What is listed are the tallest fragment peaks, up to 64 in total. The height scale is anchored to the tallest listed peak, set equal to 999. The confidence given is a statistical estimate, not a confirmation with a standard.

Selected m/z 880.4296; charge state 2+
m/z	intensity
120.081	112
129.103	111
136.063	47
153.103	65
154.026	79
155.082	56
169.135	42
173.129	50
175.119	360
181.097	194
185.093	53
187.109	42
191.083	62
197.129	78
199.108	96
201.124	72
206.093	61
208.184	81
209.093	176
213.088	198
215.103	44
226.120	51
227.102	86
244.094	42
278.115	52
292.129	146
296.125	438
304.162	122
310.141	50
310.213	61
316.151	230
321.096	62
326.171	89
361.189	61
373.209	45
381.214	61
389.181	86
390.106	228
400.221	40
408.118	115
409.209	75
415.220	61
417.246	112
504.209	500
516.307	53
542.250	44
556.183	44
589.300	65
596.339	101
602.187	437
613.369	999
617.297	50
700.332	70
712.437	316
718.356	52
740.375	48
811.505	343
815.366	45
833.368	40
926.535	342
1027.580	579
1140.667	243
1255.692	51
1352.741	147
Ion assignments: 175.12 [y1] | 304.16 [y2] | 417.25 [y3] | 613.37 [y5] | 712.44 [y6] | 811.51 [y7] | 926.54 [y8] | 1027.58 [y9] | 1140.67 [y10] | 1255.69 [y11] | 1352.74 [y12] | 227.10 [b2] | 408.12 [b3] | 400.22 [y3-NH3] | 596.34 [y5-NH3] | 209.09 [b2-H2O] | 310.14 [b3-H3PO4] | 390.11 [b3-H2O] | 602.19 [b5-H2O] | 199.11 [a2] | 169.14 [int(VP-CO)] | 185.09 [int(PD-CO)] | 187.11 [int(DV-CO)] | 197.13 [int(VP)] | 213.09 [int(PD)] | 215.10 [int(DV)] | 310.21 [int(PVI)] | 316.15 [int(TDV)] | 326.17 [int(PDL)] | 415.22 [int(TDVV)] | 542.25 [int(PDLTD)]
Peptide matches:
* EPT(ph)PDLTDVVPVIER, probability 99%
Modifications: phosphorylation on T3
Chemical formula: C74H123N18O29P
Monoisotopic mass: 1758.8441 Da
Error: +0.3 ppm
Bonds covered: 12 of 14
From protein: Splicing factor U2AF subunit (NCU03039, Q7SDG9)
Position in protein: 177-191
Order not shown by the fragments: E1-P2, P11-V12

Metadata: Organism: Neurospora crassa. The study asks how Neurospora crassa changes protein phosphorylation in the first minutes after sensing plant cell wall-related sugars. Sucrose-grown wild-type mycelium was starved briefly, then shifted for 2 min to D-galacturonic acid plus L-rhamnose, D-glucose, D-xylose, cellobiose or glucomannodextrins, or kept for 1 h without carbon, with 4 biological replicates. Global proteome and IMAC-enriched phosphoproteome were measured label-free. Conditions of this sample: strain: FGSC 2489; genotype: wild type; medium: Vogel's salts, pre-grown on 2% sucrose; treatment: cellobiose; dose: 0.5%; time: 2 minute; extract: IMAC phosphopeptide enrichment. Digested with trypsin. The mass spectrometer used for acquisition was Q Exactive.